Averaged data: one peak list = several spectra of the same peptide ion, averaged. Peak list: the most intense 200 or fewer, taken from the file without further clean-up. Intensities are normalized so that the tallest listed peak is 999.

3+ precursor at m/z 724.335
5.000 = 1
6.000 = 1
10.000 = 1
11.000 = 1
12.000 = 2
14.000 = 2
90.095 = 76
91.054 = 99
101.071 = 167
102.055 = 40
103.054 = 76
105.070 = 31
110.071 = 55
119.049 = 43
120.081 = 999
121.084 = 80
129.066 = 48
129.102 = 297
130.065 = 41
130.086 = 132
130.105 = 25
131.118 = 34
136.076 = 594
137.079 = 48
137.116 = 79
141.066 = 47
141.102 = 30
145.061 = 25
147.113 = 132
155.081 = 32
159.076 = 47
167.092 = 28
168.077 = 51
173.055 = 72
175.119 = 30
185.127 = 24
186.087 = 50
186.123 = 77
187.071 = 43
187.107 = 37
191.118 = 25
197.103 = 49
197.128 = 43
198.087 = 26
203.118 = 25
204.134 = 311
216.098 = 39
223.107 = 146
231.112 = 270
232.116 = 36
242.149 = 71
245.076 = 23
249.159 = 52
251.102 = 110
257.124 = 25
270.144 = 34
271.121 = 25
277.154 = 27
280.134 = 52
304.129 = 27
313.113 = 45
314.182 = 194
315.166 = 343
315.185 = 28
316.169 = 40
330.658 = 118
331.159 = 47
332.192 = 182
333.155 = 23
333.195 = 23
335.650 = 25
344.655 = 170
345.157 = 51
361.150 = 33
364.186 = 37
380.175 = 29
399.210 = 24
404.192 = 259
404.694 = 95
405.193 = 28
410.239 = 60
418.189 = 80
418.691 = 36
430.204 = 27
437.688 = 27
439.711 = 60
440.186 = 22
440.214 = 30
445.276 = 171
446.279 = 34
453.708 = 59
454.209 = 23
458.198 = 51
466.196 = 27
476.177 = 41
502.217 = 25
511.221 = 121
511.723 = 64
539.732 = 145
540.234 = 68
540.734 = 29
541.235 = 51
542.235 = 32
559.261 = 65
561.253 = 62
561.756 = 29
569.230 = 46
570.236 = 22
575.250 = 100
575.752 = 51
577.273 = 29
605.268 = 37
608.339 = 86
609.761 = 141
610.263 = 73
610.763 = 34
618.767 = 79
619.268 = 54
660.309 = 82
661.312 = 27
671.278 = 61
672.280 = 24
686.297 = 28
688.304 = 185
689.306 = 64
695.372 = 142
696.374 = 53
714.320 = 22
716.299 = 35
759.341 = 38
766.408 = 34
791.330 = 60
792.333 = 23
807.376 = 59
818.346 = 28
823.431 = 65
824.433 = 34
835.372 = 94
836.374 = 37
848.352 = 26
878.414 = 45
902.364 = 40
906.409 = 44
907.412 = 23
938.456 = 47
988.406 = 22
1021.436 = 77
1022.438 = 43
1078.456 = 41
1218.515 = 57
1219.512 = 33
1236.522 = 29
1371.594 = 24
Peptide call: CR(+10.01)FMGR(+10.01)DEFADGASYLQGK
Confidence: 99%
Other candidates: nothing close
PTMs: a heavy SILAC label on R2 and a heavy SILAC label on R6
Calculated monoisotopic mass: 2169.9839 Da
Explained intensity: 42%
Cleavages seen: 9 of 18
From protein: Ketol-acid reductoisomerase (NADP(+)) (ilvC, P05793)
Peak annotations: 147.113 = y1 +K, 204.134 = y2 +G, 332.192 = y3 +Q, 445.276 = y4 +L, 608.339 = y5 +Y, 695.372 = y6 +S, 766.408 = y7 +A, 823.431 = y8 +G, 938.456 = y9 +D, 129.102 = y1-H2O, 130.086 = y1-NH3, 186.123 = y2-H2O, 187.107 = y2-NH3, 314.182 = y3-H2O, 315.166 = y3-NH3, 198.087 = int(GAS-H2O), 216.098 = int(GAS), 364.186 = int(SYL), 101.071 = immonium Q, 102.055 = immonium E, 120.081 = immonium F, 136.076 = immonium Y, 121.084 = immonium F iso1, 130.105 = y1-H2O iso1, 137.079 = immonium Y iso1, 315.185 = y3-H2O iso1, 316.169 = y3-NH3 iso1, 333.195 = y3 iso1, 446.279 = y4 iso1, 696.374 = y6 iso1, 824.433 = y8 iso1

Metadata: Source species: Escherichia coli. Fragmentation = HCD.